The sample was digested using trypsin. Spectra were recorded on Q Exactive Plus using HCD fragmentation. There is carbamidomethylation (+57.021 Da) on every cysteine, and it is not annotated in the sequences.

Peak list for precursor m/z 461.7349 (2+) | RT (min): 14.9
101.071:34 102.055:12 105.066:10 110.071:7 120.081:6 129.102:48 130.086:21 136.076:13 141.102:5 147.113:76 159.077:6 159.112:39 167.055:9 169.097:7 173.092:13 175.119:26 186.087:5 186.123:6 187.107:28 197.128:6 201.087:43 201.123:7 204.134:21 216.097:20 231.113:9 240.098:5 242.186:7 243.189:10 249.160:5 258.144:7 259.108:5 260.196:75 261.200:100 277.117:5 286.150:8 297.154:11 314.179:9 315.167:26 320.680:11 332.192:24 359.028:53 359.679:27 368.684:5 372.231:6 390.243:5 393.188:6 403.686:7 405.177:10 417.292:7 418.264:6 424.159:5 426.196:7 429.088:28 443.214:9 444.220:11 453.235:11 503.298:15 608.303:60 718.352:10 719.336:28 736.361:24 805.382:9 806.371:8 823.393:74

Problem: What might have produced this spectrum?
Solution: VSQFEQGK
Confidence: 99%
Close rivals: -

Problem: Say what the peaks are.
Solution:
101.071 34 immonium Q
102.055 12 immonium E
105.066 10 ?
110.071 7 ?
120.081 6 immonium F
129.102 48 y_1-H2O
130.086 21 y_1-NH3
136.076 13 ?
141.102 5 ?
147.113 76 y_1
159.077 6 ?
159.112 39 a_2
167.055 9 ?
169.097 7 b_2-H2O
173.092 13 ?
175.119 26 ?
186.087 5 internal QG
186.123 6 y_2-H2O
187.107 28 b_2
197.128 6 ?
201.087 43 ?
201.123 7 ?
204.134 21 y_2
216.097 20 internal SQ
231.113 9 ?
240.098 5 ?
242.186 7 ?
243.189 10 ?
249.160 5 ?
258.144 7 ?
259.108 5 internal FE-H2O
260.196 75 ?
261.200 100 ?
277.117 5 internal FE
286.150 8 ?
297.154 11 b_3-H2O
314.179 9 y_3-H2O
315.167 26 b_3
320.680 11 ?
332.192 24 y_3
359.028 53 ?
359.679 27 y_6-H2O++
368.684 5 y_6++
372.231 6 ?
390.243 5 ?
393.188 6 ?
403.686 7 y_7-NH3++
405.177 10 internal QFE
417.292 7 ?
418.264 6 ?
424.159 5 ?
426.196 7 ?
429.088 28 ?
443.214 9 ?
444.220 11 b_4-H2O
453.235 11 ?
503.298 15 ?
608.303 60 y_5
718.352 10 y_6-H2O
719.336 28 b_6
736.361 24 y_6
805.382 9 y_7-H2O
806.371 8 y_7-NH3
823.393 74 y_7

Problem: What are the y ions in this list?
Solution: y1, y2, y3, y5, y6 and y7.